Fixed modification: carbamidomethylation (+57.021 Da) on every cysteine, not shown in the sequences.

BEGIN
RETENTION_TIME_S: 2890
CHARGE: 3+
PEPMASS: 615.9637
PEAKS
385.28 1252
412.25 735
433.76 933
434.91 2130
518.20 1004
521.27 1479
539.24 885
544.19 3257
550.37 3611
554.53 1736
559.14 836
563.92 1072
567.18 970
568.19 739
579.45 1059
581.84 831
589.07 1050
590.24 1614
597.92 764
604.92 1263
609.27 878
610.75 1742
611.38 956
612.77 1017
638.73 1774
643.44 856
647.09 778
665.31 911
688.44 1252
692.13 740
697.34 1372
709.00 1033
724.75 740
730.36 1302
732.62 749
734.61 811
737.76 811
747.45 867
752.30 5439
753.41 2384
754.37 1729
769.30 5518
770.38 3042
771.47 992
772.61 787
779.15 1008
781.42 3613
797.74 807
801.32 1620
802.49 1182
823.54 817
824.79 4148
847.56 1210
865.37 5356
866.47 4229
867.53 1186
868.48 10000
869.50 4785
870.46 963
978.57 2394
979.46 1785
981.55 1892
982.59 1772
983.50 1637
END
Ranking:
1. THISDTNVILSM[Oxidation]DNNR	confident
PTMs: oxidation on M12
Molecular formula: C74H124N24O29S
Monoisotopic mass: 1844.8687 Da
Precursor error: +0.3 ppm
Matched intensity: 42%
Bond coverage: 7 of 15
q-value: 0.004
Taxon: Homo sapiens
Neutral mass: 1844.869 Da
Specificity: one end was not made by the enzyme
Matched peaks:
| m/z | ion |
|---|---|
| 868.48 | b8 |
| 769.30 | b7 |
| 752.30 | y6 |
| 865.37 | y7 |
| 869.50 | b8 isotope |
| 770.38 | b7 isotope |
| 978.57 | y8 |
| 753.41 | y6 isotope |
| 434.91 | b8^2+ |
| 981.55 | b9 |
| 979.46 | y8 isotope |
| 385.28 | y3-18 or b7^2+ |
| 518.20 | y4 |
| 665.31 | y5 |
| 647.09 | y11^2+ |

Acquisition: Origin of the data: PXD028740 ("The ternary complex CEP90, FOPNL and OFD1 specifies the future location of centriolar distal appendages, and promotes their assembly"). Species of origin: Homo sapiens. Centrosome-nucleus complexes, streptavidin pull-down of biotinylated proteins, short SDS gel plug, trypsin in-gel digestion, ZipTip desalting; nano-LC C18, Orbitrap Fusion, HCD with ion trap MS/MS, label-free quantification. Conditions of this sample: strain: HEK293 Flp-In T-REx; material: centrosome-nucleus complexes; extract: streptavidin pull-down (BioID). Digested with trypsin. The peptide ions were fragmented by CID; the mass spectrometer was Orbitrap Fusion. Fragment masses are of low resolution, good to about 0.5 m/z.